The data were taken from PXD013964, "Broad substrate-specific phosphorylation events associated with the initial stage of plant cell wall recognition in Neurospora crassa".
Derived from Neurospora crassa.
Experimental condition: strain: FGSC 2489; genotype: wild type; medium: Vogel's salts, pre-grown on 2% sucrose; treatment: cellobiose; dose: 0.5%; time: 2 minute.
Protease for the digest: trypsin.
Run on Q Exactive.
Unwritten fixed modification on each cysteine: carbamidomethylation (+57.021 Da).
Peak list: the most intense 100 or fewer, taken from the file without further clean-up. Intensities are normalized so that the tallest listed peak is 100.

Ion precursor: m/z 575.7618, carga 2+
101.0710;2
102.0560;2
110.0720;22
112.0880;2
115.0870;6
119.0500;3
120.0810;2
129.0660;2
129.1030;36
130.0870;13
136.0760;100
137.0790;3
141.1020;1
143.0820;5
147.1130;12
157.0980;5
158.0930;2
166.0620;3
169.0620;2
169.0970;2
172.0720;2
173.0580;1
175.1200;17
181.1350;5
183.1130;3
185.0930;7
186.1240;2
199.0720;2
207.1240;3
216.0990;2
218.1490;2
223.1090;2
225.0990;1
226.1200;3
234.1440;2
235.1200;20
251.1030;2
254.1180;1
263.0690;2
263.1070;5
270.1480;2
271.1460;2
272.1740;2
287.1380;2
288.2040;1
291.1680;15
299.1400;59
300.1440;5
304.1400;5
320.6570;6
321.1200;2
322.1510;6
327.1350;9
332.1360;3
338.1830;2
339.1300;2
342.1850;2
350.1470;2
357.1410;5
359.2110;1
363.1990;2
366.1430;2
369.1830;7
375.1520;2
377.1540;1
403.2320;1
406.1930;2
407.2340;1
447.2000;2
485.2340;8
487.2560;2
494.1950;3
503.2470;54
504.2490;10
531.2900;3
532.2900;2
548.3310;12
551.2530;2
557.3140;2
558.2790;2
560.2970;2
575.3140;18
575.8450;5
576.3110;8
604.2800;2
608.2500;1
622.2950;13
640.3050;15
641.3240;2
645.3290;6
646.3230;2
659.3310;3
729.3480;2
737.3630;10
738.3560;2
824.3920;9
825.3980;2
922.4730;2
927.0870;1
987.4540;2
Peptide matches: {"YYSPHPDGSK": "secure"}
PTMs: none
Chemical formula: C52H71N13O17
Theoretical neutral mass: 1149.5091 Da
Matched intensity: 71%
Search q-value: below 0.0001
From protein: Pentafunctional AROM polypeptide (aro-1, Q8X071)
Observed mass: 1149.509 Da
Interpreted peaks: 110.0720 -> immonium H, 129.1030 -> y1-H2O, 130.0870 -> y1-NH3, 136.0760 -> immonium Y, 137.0790 -> immonium Y isotope, 147.1130 -> y1, 157.0980 -> internal SP-CO, 173.0580 -> internal DG, 185.0930 -> internal SP, 207.1240 -> internal PH-CO, 223.1090 -> internal YS-CO, 234.1440 -> y2, 235.1200 -> internal PH, 251.1030 -> internal YS, 291.1680 -> y3, 299.1400 -> a2, 300.1440 -> a2 isotope, 304.1400 -> internal SPH-H2O, 320.6570 -> y6^2+, 322.1510 -> internal SPH, 327.1350 -> b2, 350.1470 -> internal HPD, 357.1410 -> internal PDGS, 369.1830 -> y7^2+, 406.1930 -> y4, 447.2000 -> internal PHPD, 485.2340 -> y5-H2O, 503.2470 -> y5, 504.2490 -> y5 isotope, 622.2950 -> y6-H2O, 640.3050 -> y6, 737.3630 -> y7, 824.3920 -> y8, 825.3980 -> y8 isotope, 987.4540 -> y9